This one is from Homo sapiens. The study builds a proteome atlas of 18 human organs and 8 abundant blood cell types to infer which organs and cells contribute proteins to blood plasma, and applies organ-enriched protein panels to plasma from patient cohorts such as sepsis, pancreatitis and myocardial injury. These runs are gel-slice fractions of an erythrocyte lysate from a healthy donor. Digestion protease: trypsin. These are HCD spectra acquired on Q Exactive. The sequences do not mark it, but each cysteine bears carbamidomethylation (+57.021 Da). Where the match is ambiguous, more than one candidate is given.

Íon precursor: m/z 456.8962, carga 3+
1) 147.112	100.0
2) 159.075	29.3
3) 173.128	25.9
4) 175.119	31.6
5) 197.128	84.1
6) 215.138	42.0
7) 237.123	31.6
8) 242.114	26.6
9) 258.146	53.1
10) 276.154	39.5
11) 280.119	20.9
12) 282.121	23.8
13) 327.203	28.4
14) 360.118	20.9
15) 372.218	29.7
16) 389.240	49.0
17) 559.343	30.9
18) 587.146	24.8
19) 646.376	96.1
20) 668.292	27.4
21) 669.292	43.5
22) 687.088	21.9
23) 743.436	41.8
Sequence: GGTEGHSPSGILEK, probability 90%
PTMs: none | Formula: C57H93N17O22 | Calculated monoisotopic mass: 1367.6681 Da | Error: -1.0 ppm | Cleavages seen: 6 of 13 | Organism: Homo sapiens | Peptide ends: one end was not made by the enzyme
Fragment assignments: y1 (147.112), y6 (646.376), y2-H2O (258.146), y3 (389.240), y7 (743.436), y2 (276.154), y5 (559.343), y7^2 (372.218), int GT (159.075), int PSG (242.114), int GHS (282.121)